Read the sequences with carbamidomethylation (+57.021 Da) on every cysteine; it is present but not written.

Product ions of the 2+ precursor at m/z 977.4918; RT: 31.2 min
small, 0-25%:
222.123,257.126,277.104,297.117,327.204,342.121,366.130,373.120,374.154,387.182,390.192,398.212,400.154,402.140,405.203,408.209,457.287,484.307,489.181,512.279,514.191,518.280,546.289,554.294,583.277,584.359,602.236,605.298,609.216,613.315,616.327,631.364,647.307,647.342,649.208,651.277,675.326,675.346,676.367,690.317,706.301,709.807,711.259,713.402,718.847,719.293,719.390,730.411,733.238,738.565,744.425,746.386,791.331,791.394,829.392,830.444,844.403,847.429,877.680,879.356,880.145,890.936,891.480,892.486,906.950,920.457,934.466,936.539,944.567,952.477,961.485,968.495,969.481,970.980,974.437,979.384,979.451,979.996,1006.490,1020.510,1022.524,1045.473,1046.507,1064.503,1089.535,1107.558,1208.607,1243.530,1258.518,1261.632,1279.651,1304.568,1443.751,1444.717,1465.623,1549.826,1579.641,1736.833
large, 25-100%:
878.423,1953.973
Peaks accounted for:
405.203 y3
518.280 y4
631.364 y5
891.480 y7
1020.510 y8
1107.558 y9
1208.607 y10
1279.651 y11
878.423 y15++
327.204 b3
512.279 b5
675.346 b6
746.386 b7
847.429 b8
934.466 b9
387.182 y3-H2O
1089.535 y9-H2O
1261.632 y11-H2O
968.495 precursor-H2O++
1953.973 precursor
744.425 int PYLIEK
Proposed peptide: VVQQGYATSEPYLIEKE (confidence 0.99)
Mods: none | Formula: C88H136N20O30 | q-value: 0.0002 | Stretches of unproven order: Q4-G5, P11-Y12, E15-E17

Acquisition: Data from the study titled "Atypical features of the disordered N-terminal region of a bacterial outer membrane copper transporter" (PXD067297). organism=Caulobacter vibrioides NA1000. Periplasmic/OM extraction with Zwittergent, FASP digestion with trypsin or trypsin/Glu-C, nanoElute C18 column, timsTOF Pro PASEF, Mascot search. Conditions of this sample: strain: NA1000; medium: PYE. The peptides come from proteins digested with trypsin. What were the spectra measured on? timsTOF Pro.